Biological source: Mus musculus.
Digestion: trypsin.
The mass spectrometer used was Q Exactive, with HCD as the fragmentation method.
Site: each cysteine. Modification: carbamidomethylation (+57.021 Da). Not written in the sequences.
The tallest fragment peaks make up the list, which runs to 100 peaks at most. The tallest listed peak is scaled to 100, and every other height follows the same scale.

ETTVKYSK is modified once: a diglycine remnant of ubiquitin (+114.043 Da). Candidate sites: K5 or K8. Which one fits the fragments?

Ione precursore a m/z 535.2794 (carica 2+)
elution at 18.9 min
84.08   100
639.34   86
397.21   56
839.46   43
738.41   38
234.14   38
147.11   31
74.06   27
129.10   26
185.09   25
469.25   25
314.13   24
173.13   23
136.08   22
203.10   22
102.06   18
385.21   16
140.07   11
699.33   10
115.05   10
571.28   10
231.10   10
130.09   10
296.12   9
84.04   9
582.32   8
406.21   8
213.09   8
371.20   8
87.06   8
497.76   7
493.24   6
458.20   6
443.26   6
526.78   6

Assigned site K5: ETTVK(gg)YSK. A fit to y1+ at 147.11, y2+ at 234.14 and y3+ at 397.21 is obtained with K5 and not with K8.

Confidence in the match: 99%
Interpreted peaks: y1+ = 147.11 | y2+ = 234.14 | y3+ = 397.21 | y4+ = 639.34 | y5+ = 738.41 | y6+ = 839.46 | b2+ = 231.10 | y1-H2O+ = 129.10 | y1-NH3+ = 130.09 | b2-H2O+ = 213.09 | b3-H2O+ = 314.13 | a1+ = 102.06 | a2+ = 203.10 | int K(gg)Y = 406.21 | int TVK(gg) = 443.26 | imm T = 74.06 | imm E-H2O = 84.04 | imm K-NH3 = 84.08 | imm Y = 136.08